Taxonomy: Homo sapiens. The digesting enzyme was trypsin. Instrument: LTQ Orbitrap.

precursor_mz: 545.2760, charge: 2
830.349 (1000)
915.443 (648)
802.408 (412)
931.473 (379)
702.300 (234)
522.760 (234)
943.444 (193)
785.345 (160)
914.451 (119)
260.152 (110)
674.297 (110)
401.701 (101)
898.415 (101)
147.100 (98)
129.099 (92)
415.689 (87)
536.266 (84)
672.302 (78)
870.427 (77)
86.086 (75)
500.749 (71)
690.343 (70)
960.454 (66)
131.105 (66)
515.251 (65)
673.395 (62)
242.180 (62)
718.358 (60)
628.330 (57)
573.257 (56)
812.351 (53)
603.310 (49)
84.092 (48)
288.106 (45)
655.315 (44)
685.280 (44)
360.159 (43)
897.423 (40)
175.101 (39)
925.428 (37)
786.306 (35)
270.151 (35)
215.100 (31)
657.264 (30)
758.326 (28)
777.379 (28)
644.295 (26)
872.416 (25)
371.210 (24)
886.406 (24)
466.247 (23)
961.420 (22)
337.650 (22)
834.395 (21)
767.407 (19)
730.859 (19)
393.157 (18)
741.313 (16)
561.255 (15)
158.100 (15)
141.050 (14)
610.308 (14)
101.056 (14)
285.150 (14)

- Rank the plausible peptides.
  1) [Carbamidomethyl]-TEEREQIK	90%

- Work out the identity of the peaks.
  673.395: y5, 931.473: y7 +EE, 466.247: y7++, 573.257: b4, 702.300: b5 +E, 830.349: b6 +Q, 415.689: b6++, 943.444: b7 +I, 914.451: y7-NH3, 685.280: b5-NH3, 812.351: b6-H2O, 925.428: b7-H2O, 915.443: a7, 536.266: precursor-H2O++

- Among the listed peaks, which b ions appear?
  b4, b5, b6 and b7.